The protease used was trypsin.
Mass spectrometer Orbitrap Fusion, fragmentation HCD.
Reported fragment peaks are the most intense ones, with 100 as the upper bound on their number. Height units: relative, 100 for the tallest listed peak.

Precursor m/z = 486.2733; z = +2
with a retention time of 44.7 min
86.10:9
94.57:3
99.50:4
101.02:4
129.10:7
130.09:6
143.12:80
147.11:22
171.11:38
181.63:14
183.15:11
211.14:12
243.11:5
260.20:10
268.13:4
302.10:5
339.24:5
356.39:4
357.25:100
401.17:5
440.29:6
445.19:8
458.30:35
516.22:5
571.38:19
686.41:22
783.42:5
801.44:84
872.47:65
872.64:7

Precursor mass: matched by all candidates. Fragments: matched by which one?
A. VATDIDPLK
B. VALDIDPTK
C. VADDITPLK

The answer is C, VADDITPLK.

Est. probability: 99%
Interpreted peaks:
86.10	immonium L/I
129.10	y1-H2O
130.09	y1-NH3
143.12	a2
147.11	y1
171.11	b2
183.15	PL-CO internal
211.14	PL internal
260.20	y2
302.10	ADD internal
339.24	y3-H2O
357.25	y3
401.17	b4
440.29	y4-H2O
445.19	DDIT internal
458.30	y4
571.38	y5
686.41	y6
783.42	y7-H2O
801.44	y7
872.47	y8